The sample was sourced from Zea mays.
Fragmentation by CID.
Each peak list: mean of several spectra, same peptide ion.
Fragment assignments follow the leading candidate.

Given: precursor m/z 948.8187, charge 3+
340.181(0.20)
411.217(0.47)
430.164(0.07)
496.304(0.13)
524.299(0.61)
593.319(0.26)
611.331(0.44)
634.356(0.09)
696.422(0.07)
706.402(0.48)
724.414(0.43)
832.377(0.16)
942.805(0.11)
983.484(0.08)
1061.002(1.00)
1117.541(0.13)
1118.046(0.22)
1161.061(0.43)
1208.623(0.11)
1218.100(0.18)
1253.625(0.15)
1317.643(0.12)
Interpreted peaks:
634.356,y5
983.484,y8 +SFD
1061.002,y19²⁺
1117.541,y20²⁺ +L
1161.061,y21²⁺ +S
1317.643,y24²⁺ +EAI
340.181,b3 +PLE
411.217,b4 +A
524.299,b5 +I
611.331,b6 +S
724.414,b7 +L
593.319,b6-H2O
706.402,b7-H2O
496.304,a5
696.422,a7
942.805,precursor-H2O³⁺
1118.046,y20²⁺+i
Sequences that fit:
1. PLEAISLPDATTTLAETHSFDLQAFR, good, 90%
PTMs: none; Calculated monoisotopic mass: 2843.4341 Da; Share of listed intensity explained: 89%; Bond coverage: 8 of 25